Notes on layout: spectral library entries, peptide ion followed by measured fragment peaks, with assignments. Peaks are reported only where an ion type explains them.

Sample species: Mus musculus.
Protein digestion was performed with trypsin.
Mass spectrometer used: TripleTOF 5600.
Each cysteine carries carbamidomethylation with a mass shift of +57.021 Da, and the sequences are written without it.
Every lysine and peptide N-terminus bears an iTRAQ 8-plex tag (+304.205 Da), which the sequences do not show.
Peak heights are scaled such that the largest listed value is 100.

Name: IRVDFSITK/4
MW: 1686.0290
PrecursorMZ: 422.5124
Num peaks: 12
418.305 5 b1
451.314 53 y1
552.369 5 y2
557.362 15 b2-17
574.397 10 b2
645.468 8 a3
771.459 10 b4-17
788.488 100 b4
935.559 16 b5
994.599 25 a6
1004.579 35 b6-18
1022.586 45 b6
Estimated confidence: 99%

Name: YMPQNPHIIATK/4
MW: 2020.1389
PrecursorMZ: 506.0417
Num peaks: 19
104.054 12 Imm-M
110.073 18 Imm-H
136.076 19 Imm-Y
305.211 8 whole tag
340.164 18 internal PQN
348.204 9 internal PHI
440.278 22 a1
451.313 25 y1
468.274 100 b1
552.356 10 y2
574.271 11 internal PQNPH
599.326 4 b2
623.401 14 y3
687.353 6 internal PQNPHI
736.482 20 y4
849.572 9 y5
938.479 4 b5
1083.682 4 y7
1422.841 6 y10
Estimated confidence: 99%

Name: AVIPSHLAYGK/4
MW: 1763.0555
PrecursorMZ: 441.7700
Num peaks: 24
110.071 43 Imm-H
136.075 11 Imm-Y
197.102 2 internal SH-28
207.087 3 internal SH-18
223.154 7 internal HL-28
225.099 9 internal SH
251.151 8 internal HL
304.141 10 internal PSH-18
305.210 10 whole tag
322.151 11 internal PSH
338.182 5 internal SHL
348.254 8 a1
376.249 100 b1
435.236 5 internal IPSH
447.323 12 a2
451.316 6 y1
475.315 40 b2
506.271 5 internal PSHLA
508.336 12 y2
588.396 4 b3
671.402 9 y3
742.440 26 y4
855.525 7 y5
1176.662 3 y8
Estimated confidence: 99%

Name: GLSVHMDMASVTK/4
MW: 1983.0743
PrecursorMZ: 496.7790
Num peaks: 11
110.073 100 Imm-H
305.213 45 whole tag
317.219 18 y3-18^2
362.232 31 b1
451.322 53 y1
475.313 20 b2
544.338 30 b3-18
552.368 32 y2
562.356 36 b3
661.412 28 b4
1044.544 71 b7
Estimated confidence: 90%